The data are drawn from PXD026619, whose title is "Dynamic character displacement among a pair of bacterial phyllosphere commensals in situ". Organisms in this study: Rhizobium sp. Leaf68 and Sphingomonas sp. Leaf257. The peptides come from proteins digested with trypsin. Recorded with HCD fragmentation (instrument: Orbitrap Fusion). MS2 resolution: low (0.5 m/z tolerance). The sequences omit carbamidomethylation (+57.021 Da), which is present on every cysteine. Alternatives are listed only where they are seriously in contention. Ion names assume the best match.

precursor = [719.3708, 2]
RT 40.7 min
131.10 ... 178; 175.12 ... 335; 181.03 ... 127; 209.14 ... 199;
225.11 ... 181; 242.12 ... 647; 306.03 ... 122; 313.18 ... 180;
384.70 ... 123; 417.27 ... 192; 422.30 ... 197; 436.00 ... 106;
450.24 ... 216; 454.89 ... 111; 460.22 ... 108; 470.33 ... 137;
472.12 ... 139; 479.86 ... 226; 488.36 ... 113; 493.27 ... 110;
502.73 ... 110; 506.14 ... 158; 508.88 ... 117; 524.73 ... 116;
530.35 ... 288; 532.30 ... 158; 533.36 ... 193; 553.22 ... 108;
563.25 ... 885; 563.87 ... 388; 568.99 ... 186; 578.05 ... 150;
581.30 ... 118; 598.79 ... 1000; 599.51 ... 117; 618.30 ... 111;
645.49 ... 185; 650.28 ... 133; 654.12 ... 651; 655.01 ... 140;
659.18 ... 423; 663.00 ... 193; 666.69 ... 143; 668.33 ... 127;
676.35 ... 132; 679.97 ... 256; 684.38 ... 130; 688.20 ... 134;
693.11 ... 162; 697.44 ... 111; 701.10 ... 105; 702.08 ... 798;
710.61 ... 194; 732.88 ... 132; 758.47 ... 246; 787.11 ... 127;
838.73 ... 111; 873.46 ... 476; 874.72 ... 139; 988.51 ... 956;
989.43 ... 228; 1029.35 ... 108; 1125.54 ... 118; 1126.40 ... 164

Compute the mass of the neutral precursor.
1436.727 Da, the result of (m/z minus 1.00728) times 2.

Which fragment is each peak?
175.12 [y1], 225.11 [b2-NH3], 242.12 [b2], 313.18 [b3], 417.27 [y3], 422.30 [a4], 450.24 [b4], 530.35 [y4], 563.25 [y9^2], 598.79 [y10^2], 659.18 [y5], 663.00 [y11^2], 710.61 [precursor-H2O^2], 758.47 [y6], 873.46 [y7], 988.51 [y8], 989.43 [y8 13C], 1125.54 [y9]

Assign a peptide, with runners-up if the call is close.
LQAHDDVEIIER
Posterior probability: 0.99